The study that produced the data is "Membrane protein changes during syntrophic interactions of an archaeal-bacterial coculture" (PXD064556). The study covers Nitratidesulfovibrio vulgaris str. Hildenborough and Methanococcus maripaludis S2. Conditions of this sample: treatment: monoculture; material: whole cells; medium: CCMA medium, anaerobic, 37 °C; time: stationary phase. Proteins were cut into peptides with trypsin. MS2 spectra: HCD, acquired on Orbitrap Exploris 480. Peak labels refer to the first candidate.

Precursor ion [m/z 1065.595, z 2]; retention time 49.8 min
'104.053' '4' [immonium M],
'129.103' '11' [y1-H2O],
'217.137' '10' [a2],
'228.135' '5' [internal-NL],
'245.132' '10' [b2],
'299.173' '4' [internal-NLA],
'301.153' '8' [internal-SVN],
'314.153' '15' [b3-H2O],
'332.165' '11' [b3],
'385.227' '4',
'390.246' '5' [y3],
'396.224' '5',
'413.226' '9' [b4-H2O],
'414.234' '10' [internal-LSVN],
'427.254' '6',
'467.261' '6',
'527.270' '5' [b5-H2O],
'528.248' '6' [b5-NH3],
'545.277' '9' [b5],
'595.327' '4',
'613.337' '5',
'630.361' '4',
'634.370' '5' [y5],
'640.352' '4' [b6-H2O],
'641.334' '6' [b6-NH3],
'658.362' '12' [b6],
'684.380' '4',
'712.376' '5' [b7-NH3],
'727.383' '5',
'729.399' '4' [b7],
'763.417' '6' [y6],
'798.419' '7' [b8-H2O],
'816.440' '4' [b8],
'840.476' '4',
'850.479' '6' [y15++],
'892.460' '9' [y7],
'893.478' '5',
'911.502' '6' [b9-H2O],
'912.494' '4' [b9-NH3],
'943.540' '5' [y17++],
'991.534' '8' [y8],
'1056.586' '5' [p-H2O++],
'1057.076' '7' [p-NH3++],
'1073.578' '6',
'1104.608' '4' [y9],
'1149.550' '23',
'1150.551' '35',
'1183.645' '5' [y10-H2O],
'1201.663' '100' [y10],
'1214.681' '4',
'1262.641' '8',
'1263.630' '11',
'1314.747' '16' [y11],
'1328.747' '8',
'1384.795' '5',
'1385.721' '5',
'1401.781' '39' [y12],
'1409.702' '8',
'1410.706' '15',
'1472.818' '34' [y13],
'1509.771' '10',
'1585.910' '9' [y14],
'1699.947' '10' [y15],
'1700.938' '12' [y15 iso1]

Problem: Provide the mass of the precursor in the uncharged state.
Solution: 2129.175 Da, found by subtracting 1.00728 from the m/z and multiplying the difference by 2.

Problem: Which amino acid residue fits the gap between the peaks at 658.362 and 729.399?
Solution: The two peaks differ by 71.037; this matches alanine (A), residue mass 71.037.

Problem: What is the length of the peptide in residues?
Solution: Residues: 19.

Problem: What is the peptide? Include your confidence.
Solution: MLSVNLASLPIVEEMISRK [high, 99%]

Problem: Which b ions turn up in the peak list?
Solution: b2, b3, b5, b6, b7 and b8.

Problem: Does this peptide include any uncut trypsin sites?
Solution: The missed-cleavage count is 1, with no cut after R18.

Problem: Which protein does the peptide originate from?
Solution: Methenyltetrahydromethanopterin cyclohydrolase (mch, Q6LY02, Methanococcus maripaludis), residues 1 to 19.

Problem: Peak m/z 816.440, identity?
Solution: The peak at m/z 816.440 belongs to b8, i.e. the first 8 residues (MLSVNLAS), charge 1+.